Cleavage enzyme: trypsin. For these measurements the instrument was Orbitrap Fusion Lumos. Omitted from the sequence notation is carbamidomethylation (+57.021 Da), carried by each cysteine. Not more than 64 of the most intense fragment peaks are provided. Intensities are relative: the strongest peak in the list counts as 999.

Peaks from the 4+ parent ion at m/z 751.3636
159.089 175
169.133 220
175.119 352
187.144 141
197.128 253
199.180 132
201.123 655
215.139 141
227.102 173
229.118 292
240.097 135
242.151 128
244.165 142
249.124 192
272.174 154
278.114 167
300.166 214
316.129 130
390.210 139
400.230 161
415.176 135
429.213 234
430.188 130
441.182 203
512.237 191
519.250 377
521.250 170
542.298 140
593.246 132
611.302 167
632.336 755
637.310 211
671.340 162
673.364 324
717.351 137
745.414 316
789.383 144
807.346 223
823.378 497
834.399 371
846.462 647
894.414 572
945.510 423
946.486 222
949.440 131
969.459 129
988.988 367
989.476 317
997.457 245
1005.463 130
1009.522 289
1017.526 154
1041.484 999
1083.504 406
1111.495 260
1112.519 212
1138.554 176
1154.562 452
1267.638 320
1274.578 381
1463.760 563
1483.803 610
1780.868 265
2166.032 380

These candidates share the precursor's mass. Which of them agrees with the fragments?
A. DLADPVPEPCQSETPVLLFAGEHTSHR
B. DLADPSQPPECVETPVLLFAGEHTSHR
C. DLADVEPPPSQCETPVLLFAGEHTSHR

Best fit: A

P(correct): 0.99
Peak annotations: y1 at 175.12, a2 at 201.12, b2 at 229.12, b4 at 415.18, b5 at 512.24, y9 2+ at 521.25, b6 at 611.30, y5 at 637.31, y7 at 823.38, y8 at 894.41, y17-NH3 2+ at 946.49, y9 at 1041.48, y19 2+ at 1083.50, y10 at 1154.56, y11 at 1267.64, y13 at 1463.76, y16 at 1780.87, y19 at 2166.03